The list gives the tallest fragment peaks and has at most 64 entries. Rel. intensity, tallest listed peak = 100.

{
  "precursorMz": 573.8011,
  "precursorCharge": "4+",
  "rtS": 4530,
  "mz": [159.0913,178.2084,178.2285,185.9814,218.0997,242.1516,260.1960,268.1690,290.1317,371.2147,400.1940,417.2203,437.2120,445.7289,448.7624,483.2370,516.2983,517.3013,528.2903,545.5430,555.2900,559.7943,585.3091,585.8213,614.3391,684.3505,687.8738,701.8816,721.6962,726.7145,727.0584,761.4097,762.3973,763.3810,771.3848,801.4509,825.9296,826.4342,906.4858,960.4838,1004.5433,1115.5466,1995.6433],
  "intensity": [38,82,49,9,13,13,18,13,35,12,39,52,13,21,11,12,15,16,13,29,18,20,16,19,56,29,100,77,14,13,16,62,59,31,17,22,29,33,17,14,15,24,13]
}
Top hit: RQDK[+114.0429]EFFGLRDYYSLIK
Estimated confidence: highly likely
Mods: a diglycine remnant of ubiquitin on K4
Chemical formula: C105H158N28O30
Explained intensity: 28%
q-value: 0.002
Source protein: E3 ubiquitin-protein ligase RNF213 (RNF213, Q63HN8)
Protein positions: 2945-2961
Taxon: Homo sapiens
Neutral mass: 2291.175 Da
Assignments: 260.1960 -> y2 | 614.3391 -> y10++ | 687.8738 -> y11++ | 761.4097 -> y12++ | 825.9296 -> y13++ | 400.1940 -> b3 | 826.4342 -> y13++ iso1

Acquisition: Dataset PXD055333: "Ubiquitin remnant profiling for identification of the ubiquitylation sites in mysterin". Source species: Homo sapiens. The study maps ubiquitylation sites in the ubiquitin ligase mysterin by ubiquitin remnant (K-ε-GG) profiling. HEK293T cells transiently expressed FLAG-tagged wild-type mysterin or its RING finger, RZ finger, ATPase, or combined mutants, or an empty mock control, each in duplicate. Sample details: strain: HEK293T; material: cells; genotype: mysterin RZ finger mutant (H4509A) overexpression; extract: K-ε-GG ubiquitin remnant peptide enrichment. The digest was prepared with trypsin. Which instrument and fragmentation? Orbitrap Fusion Lumos and HCD.